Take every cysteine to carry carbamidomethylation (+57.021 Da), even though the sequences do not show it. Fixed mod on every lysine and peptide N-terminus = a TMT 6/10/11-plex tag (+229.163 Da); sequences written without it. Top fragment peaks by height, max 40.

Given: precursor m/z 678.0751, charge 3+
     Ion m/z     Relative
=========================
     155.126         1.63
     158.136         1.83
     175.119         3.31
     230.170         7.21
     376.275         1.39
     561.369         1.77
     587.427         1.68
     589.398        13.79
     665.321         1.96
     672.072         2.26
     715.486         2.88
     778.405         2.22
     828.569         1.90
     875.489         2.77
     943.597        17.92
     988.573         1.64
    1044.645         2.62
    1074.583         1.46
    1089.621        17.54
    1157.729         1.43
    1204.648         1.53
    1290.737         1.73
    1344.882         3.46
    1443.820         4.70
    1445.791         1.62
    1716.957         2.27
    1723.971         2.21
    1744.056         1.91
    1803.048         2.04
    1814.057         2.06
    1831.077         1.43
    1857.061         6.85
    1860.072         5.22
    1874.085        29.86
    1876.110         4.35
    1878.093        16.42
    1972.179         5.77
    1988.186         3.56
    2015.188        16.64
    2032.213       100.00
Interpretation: KQLDTLGNDKGR (prob. 0.99)
Precursor mass error: -0.5 ppm
Bond coverage: 8 of 11
Organism: Homo sapiens
Measured neutral mass: 2031.203 Da
Order not shown by the fragments: G7-D9, K10-G11
Annotated peaks: 175.119 (y1) | 230.170 (cleaved tag) | 587.427 (b1) | 589.398 (y3) | 672.072 (p-H2O+++) | 715.486 (b2) | 828.569 (b3) | 875.489 (y6) | 943.597 (b4) | 988.573 (y7) | 1044.645 (b5) | 1089.621 (y8) | 1157.729 (b6) | 1204.648 (y9) | 1443.820 (b9) | 1445.791 (y11) | 2032.213 (p)

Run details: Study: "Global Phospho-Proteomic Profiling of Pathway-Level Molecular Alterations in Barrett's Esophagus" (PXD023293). The sample was sourced from Homo sapiens. Conditions of this sample: material: esophageal biopsy; multiplexed: Barrett's esophagus, paired adjacent normal and non-Barrett's control biopsies. Digestion of the proteins employed trypsin. The spectra were recorded on Q Exactive HF-X. Note that fragments of known charge are reported as if singly charged.